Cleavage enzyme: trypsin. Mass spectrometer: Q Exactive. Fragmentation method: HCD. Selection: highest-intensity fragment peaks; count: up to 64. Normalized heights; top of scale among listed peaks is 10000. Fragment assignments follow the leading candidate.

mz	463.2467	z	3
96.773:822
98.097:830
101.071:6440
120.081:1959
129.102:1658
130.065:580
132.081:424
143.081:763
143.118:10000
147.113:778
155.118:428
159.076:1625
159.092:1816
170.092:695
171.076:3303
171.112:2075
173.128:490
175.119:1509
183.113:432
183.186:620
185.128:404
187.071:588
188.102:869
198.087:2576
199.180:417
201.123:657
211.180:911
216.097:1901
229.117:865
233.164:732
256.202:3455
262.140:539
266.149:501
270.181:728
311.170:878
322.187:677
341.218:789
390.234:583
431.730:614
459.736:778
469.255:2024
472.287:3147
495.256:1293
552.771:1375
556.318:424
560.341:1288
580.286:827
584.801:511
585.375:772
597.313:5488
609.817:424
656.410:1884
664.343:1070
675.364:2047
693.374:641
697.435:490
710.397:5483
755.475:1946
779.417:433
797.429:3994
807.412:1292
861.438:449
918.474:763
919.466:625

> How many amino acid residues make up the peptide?
12 residues in total.

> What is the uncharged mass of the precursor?
The m/z less the proton mass (1.00728), all multiplied by 3, is 1386.718 Da.

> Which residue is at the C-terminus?
Lysine (K)

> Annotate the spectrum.
- 147.113: y1
- 262.140: y2
- 390.234: y3
- 560.341: y5
- 675.364: y6
- 861.438: y7
- 918.474: y8
- 459.736: y8^2+
- 495.256: y9^2+
- 552.771: y10^2+
- 171.112: b1
- 129.102: y1-H2O
- 143.118: a1
- 256.202: a2
- 159.092: imm W

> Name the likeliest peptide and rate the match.
1) [Carbamidomethyl]-LLDAGWDGLKDK 0.85